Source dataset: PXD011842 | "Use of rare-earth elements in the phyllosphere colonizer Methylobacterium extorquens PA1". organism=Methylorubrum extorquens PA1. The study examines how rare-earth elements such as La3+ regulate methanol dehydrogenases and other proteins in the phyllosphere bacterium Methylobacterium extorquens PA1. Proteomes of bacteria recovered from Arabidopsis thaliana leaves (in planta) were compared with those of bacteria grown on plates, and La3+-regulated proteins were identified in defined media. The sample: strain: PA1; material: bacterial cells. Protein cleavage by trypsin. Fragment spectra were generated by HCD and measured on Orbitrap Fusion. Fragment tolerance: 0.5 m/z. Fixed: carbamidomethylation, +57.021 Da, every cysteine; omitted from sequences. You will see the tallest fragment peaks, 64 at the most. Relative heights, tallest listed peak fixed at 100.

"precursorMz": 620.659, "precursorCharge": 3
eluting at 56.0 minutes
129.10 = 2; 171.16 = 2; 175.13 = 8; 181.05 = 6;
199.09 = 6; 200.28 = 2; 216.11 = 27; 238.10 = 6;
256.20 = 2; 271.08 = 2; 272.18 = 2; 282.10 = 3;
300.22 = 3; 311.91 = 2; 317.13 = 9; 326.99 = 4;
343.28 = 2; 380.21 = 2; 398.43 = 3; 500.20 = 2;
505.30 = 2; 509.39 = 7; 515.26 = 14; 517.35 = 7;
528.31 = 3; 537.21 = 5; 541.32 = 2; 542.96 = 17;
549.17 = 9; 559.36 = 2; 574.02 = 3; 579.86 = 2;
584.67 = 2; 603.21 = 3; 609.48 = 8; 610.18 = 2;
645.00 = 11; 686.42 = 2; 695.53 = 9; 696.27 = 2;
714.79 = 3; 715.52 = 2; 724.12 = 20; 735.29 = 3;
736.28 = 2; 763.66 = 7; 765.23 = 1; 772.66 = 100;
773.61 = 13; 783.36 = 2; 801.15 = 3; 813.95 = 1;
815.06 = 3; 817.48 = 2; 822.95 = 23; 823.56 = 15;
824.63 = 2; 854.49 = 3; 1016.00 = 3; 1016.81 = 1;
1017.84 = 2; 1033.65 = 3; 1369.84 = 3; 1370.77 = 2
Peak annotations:
y1: 175.13
y4: 559.36
y8: 1033.65
y8(2+): 517.35
y9(2+): 574.02
y10(2+): 609.48
y11(2+): 645.00
y12(2+): 695.53
y13(2+): 724.12
y14(2+): 772.66
y14(3+): 515.26
y15(2+): 822.95
y15(3+): 549.17
b2: 216.11
b3: 317.13
b2-NH3: 199.09
b3-NH3: 300.22
Potential peptides:
* SQTPGTAALPFTERLDR (99%)
Mods: none; Monoisotopic mass: 1858.9537 Da; Explained intensity: 62%; Bond coverage: 10 of 16; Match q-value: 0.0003